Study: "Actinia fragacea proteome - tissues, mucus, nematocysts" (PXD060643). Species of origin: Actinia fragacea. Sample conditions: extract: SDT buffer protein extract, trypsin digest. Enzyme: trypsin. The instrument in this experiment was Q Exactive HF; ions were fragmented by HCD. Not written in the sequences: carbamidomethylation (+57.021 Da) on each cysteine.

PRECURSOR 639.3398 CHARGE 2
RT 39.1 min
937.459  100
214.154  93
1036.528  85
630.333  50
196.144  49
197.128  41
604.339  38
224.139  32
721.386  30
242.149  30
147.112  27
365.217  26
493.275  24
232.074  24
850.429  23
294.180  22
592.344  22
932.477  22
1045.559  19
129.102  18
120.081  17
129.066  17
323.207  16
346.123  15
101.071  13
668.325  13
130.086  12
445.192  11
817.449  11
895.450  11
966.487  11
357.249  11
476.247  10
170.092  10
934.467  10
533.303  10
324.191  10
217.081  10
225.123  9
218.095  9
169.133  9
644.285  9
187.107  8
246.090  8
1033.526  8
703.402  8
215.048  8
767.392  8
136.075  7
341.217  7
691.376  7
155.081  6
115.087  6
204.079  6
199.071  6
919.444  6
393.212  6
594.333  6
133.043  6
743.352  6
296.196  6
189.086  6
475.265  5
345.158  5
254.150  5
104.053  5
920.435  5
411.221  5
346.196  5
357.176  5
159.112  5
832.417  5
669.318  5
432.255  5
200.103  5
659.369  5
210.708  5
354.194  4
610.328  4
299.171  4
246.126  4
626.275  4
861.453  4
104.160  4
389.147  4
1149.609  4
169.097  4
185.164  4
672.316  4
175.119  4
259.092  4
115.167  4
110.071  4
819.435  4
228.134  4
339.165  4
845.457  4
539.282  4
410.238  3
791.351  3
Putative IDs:
1. QIVSEEVQAFK (99%)
Mods: none; Calculated monoisotopic mass: 1276.6663 Da; Precursor error: -1.0 ppm; Matched intensity: 64%; Bond coverage: 10 of 10; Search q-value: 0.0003; Protein match: Endothelin-converting enzyme 1-like (LOC116293591, A0A6P8HMF6); Protein positions: 441-451; Measured neutral mass: 1276.665 Da; Stretches of unproven order: none
Peak assignments: 101.071 is a1 | 120.081 is imm F | 129.102 is y1-H2O | 130.086 is y1-NH3 | 147.112 is y1 | 159.112 is int. VS-CO | 169.097 is int. VS-H2O | 187.107 is int. VS | 189.086 is int. SE-CO | 199.071 is int. SE-H2O | 200.103 is int. QA | 214.154 is a2 | 217.081 is int. SE | 224.139 is b2-H2O | 225.123 is b2-NH3 | 228.134 is int. VQ | 242.149 is b2 | 259.092 is int. EE | 294.180 is y2 | 299.171 is int. VQA | 323.207 is b3-H2O | 324.191 is b3-NH3 | 339.165 is int. EVQ-H2O | 341.217 is b3 | 346.123 is int. SEE | 357.176 is int. EVQ | 365.217 is y3 | 410.238 is b4-H2O | 411.221 is b4-NH3 | 445.192 is int. VSEE | 475.265 is y4-H2O | 476.247 is y4-NH3 | 493.275 is y4 | 539.282 is b5-H2O | 592.344 is y5 | 630.333 is precursor-H2O++ | 668.325 is b6-H2O | 721.386 is y6 | 767.392 is b7-H2O | 832.417 is y7-H2O | 850.429 is y7 | 895.450 is b8-H2O | 919.444 is y8-H2O | 920.435 is y8-NH3 | 937.459 is y8 | 966.487 is b9-H2O | 1036.528 is y9 | 1149.609 is y10